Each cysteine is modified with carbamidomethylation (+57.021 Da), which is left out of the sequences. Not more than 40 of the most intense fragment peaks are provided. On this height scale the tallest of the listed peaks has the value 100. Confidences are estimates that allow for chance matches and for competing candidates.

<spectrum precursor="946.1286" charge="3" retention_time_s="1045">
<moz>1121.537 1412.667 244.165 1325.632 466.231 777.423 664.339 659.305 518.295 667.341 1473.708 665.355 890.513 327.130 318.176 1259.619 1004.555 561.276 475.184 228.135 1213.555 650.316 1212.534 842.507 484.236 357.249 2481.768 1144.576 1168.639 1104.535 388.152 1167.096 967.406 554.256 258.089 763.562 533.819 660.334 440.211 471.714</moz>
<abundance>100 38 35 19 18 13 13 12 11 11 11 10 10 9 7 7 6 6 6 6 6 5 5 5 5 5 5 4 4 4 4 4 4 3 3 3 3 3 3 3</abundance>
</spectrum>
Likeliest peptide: INPNDLPDFDALVSGFPCQAFSINGK
Conf.: strong, 90%
Modifications: only the fixed ones; Elemental formula: C127H190N32O40S; Monoisotopic mass: 2835.3538 Da; Precursor mass error: +3.6 ppm; Share of listed intensity explained: 60%; Neutral mass: 2835.364 Da
Fragment annotation: 318.176 (y3), 518.295 (y5), 665.355 (y6), 1121.537 (y10), 561.276 (y10²⁺), 1412.667 (y13), 228.135 (b2), 554.256 (b5), 667.341 (b6), 1212.534 (b11), 1325.632 (b12), 1104.535 (y10-NH3), 650.316 (b6-NH3), 258.089 (internal-PC), 327.130 (internal-PND), 440.211 (internal-PNDL), 475.184 (internal-PDFD), 659.305 (internal-PDFDAL)

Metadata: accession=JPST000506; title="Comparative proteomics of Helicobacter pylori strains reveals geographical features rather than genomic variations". The protease used was trypsin.